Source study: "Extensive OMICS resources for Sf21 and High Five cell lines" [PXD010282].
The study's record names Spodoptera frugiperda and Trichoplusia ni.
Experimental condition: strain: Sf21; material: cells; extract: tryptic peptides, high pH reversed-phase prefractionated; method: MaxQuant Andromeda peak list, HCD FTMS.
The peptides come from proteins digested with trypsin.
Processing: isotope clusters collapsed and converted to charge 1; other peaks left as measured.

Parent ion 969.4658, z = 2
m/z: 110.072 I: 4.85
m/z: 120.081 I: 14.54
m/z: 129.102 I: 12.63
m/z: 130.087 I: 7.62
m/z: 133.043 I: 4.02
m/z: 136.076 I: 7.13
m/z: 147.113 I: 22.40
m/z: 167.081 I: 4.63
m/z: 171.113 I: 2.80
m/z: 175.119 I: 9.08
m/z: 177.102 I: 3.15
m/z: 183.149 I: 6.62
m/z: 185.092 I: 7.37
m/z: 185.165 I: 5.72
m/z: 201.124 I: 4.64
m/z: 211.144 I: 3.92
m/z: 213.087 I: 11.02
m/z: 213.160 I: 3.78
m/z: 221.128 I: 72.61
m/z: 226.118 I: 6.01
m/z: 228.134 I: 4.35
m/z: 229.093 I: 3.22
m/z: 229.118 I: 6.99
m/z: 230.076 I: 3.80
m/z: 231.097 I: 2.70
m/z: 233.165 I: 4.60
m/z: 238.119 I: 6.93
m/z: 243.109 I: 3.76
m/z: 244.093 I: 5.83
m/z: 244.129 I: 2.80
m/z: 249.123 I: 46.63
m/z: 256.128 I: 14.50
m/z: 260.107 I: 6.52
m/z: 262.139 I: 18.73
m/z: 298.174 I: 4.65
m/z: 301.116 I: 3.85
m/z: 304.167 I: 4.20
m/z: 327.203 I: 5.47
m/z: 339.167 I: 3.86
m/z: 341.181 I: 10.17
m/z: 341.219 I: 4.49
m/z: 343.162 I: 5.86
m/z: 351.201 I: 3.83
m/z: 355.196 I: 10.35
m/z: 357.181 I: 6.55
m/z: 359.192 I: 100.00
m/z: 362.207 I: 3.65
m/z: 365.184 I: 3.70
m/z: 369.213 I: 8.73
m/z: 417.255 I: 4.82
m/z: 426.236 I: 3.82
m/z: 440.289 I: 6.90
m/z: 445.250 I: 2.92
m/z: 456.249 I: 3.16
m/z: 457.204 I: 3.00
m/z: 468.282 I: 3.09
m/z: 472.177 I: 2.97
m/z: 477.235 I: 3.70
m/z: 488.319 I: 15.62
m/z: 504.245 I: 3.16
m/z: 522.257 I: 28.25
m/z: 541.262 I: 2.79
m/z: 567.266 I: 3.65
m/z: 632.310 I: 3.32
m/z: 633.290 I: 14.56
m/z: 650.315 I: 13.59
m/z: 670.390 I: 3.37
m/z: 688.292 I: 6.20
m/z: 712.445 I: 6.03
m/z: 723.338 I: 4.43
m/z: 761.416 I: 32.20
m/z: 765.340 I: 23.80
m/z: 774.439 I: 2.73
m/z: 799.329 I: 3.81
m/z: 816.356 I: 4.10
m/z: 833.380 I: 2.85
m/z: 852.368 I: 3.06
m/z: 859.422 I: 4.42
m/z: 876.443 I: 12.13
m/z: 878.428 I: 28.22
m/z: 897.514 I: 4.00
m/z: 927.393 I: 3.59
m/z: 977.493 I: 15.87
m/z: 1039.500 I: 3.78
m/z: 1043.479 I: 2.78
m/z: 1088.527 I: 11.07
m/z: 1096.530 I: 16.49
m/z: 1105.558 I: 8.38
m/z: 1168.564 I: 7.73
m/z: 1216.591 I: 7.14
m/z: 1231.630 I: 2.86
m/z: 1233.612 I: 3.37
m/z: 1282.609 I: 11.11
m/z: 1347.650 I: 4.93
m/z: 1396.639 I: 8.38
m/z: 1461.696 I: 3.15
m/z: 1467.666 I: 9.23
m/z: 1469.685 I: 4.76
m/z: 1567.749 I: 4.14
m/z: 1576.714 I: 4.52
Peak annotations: imm. F 120.081; y1-H2O+ 129.102; y1-NH3+ 130.087; imm. Y 136.076; y1+ 147.113; int. PD-CO 185.092; int. VL-CO 185.165; int. LD-CO 201.124; int. PD 213.087; int. VL 213.160; a2+ 221.128; int. QV 228.134; int. NN 229.093; int. LD 229.118; int. DN 230.076; int. NQ 243.109; int. DQ 244.093; y2-H2O+ 244.129; b2+ 249.123; y2+ 262.139; y3-H2O+ 341.181; int. QVL 341.219; int. LDN 343.162; y3+ 359.192; b3+ 362.207; int. QVLD 456.249; int. LDNN 457.204; int. DNNQ 472.177; b4+ 477.235; y4-H2O+ 504.245; y4+ 522.257; y5-H2O+ 632.310; y5-NH3+ 633.290; y5+ 650.315; b6-NH3+ 688.292; y6+ 765.340; b7-NH3+ 816.356; b7+ 833.380; y7+ 878.428; y8+ 977.493; b9-NH3+ 1043.479; y9-NH3+ 1088.527; y9+ 1105.558; y10-NH3+ 1216.591; y10+ 1233.612; y11+ 1347.650; y12+ 1461.696; y13+ 1576.714
Call: TFLDNNQQVLDQYPDK (high)
Mods: none
Chemical formula: C85H128N22O30
Calculated mass: 1936.9167 Da
Share of listed intensity explained: 64%
Bonds covered: 14 of 15
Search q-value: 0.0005
Order taken from the database: T1-F2